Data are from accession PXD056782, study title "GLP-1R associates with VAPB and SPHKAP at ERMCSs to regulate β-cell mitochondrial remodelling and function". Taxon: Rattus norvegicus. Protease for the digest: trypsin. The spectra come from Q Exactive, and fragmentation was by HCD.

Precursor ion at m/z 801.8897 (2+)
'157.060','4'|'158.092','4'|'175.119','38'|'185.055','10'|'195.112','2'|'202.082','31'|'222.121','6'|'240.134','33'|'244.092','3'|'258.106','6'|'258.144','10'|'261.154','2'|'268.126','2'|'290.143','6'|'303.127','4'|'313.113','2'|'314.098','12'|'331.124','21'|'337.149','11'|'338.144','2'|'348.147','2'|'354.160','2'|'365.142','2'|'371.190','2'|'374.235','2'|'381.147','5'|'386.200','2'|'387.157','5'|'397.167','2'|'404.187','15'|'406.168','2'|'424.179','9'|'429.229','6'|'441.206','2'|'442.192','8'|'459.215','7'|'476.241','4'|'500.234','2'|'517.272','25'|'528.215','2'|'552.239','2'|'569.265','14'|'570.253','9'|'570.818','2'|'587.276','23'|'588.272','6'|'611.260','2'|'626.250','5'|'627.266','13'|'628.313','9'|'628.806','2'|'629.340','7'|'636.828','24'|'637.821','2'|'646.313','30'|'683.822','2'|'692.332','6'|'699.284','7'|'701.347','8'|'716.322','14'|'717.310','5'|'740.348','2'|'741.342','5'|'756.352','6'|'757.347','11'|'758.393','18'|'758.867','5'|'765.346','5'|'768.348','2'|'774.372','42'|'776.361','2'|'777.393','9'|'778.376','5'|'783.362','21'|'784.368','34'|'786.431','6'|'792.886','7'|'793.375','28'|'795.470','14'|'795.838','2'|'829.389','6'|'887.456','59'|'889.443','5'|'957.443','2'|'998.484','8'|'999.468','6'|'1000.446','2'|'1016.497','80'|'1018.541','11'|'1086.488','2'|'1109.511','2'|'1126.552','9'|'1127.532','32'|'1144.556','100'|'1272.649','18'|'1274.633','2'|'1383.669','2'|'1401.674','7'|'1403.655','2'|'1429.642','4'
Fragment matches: y1 at 175.119; y2 at 290.143; y3 at 404.187; y4 at 517.272; y5 at 646.313; y6 at 774.372; y7 at 887.456; y8 at 1016.497; y9 at 1144.556; y10 at 1272.649; y10++ at 636.828; y11++ at 701.347; b2 at 202.082; b3 at 331.124; b4 at 459.215; b5 at 587.276; b6 at 716.322; y1-NH3 at 158.092; y3-NH3 at 387.157; y6-NH3 at 757.347; y8-H2O at 998.484; y8-NH3 at 999.468; y8-NH3++ at 500.234; y9-H2O at 1126.552; y9-NH3 at 1127.532; y11-H2O at 1383.669; b2-NH3 at 185.055; b3-H2O at 313.113; b3-NH3 at 314.098; b4-H2O at 441.206; b4-NH3 at 442.192; b5-H2O at 569.265; b5-NH3 at 570.253; a3 at 303.127; parent-H2O++ at 792.886; parent-NH3++ at 793.375; int(EK-H2O) at 240.134; int(NE) at 244.092; int(QE) at 258.106; int(EK) at 258.144; int(QEL) at 371.190; int(EKQ) at 386.200
Peptide call: SNEKQELQELNDR [very high, 99%]
PTMs: none
Molecular formula: C64H107N21O27
Precursor mass error: +0.2 ppm
Share of listed intensity explained: 71%
Backbone bonds with an ion: 11 of 12
Stretches of unproven order: S1-N2